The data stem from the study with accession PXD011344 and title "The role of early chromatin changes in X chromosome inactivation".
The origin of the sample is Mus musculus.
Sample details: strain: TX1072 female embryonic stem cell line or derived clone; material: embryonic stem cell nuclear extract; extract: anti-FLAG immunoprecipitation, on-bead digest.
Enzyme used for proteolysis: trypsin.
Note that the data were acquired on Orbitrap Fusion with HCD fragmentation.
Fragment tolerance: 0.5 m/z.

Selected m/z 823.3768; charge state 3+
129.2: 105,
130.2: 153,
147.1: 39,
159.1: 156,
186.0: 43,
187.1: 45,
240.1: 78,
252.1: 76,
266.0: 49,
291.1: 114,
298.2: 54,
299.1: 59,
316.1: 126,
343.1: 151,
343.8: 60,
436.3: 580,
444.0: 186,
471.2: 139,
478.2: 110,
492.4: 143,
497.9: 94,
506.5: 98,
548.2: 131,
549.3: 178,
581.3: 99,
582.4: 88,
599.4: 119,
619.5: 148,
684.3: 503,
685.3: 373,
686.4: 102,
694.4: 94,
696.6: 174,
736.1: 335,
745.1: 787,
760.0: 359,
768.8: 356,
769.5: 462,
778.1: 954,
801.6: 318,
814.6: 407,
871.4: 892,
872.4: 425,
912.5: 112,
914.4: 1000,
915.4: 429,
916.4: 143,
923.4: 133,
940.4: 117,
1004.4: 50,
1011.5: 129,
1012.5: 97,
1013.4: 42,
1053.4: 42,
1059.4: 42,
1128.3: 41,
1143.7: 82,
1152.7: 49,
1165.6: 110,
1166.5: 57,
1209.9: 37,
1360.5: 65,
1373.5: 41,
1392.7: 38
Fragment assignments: 147.1: y1 +K, 291.1: y3 +GS, 548.2: y5 +QE, 343.1: y6++ +H, 871.4: y8 +SV, 436.3: y8++, 1360.5: y13, 778.1: y15++ +PP, 316.1: b2 +WE, 444.0: b3 +Q, 914.4: b7, 1011.5: b8 +P, 506.5: b8++, 1165.6: b10 +PG, 696.6: b12++ +PE, 129.2: y1-H2O, 130.2: y1-NH3, 1059.4: y10-H2O, 298.2: b2-H2O, 1373.5: b12-H2O, 1152.7: b21-H2O++, 159.1: immonium W, 872.4: y8 isotope, 915.4: b7 isotope, 1012.5: b8 isotope, 1166.5: b10 isotope
Potential peptides: {"WEQKENVPPGPEAC[+31.9898]SVHQEGSK": "high"}
Mods: dioxidation on C14
Error: +0.5 ppm
Share of listed intensity explained: 50%
Cleavages seen: 12 of 21
Organism: Mus musculus
Measured neutral mass: 2467.109 Da
Order not fixed by the main ion series: W1-E2, K4-V7, P11-E12, A13-C14, S15-V16, Q18-E19, G20-S21